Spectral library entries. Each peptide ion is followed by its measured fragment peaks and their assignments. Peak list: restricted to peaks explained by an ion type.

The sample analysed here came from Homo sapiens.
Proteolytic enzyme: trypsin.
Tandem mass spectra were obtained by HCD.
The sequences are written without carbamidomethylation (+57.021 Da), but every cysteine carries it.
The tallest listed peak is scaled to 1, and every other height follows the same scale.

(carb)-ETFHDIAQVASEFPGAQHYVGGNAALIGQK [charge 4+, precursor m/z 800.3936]
120.081=0.253 immonium F
129.102=0.149 y1-H2O+
130.086=0.066 y1-NH3+
136.076=0.076 immonium Y
143.118=0.090 int. VA-CO
145.061=0.062 a1+
147.113=0.169 y1+
171.113=0.065 int. VA
173.055=0.065 b1+
199.071=0.059 int. SE-H2O
200.103=0.111 int. AQ
201.123=0.059 int. DI-CO
217.082=0.099 int. SE
226.118=0.096 int. PGA
229.118=0.137 int. DI
258.145=0.074 y2-NH3+
274.103=0.073 b2+
299.172=0.065 int. AQV
300.155=0.079 int. DIA
315.167=0.081 y3-NH3+
332.193=0.454 y3+
354.177=0.124 int. PGAQ
420.188=0.129 b7-H2O++
429.192=0.171 b7++
445.276=0.253 y4+
484.218=0.063 b8-H2O++
491.234=0.173 int. PGAQH
493.221=0.153 b8++
542.757=0.105 b9++
558.231=0.065 b4+
558.362=0.144 y5+
629.400=0.062 y6+
654.302=0.180 int. PGAQHY
664.358=0.069 y13++
673.258=0.394 b5+
786.342=0.577 b6+
832.435=0.100 y17-NH3++
840.944=0.802 y17++
857.378=0.560 b7+
914.482=0.093 y18++
914.981=0.129 y18++ M+1
928.522=0.269 y10+
957.446=0.064 a8+
985.438=1.000 b8+
1022.525=0.396 y20++
1027.591=0.234 y11+
1084.506=0.182 b9+
1190.652=0.140 y12+
1327.714=0.130 y13+
Certainty: 0.99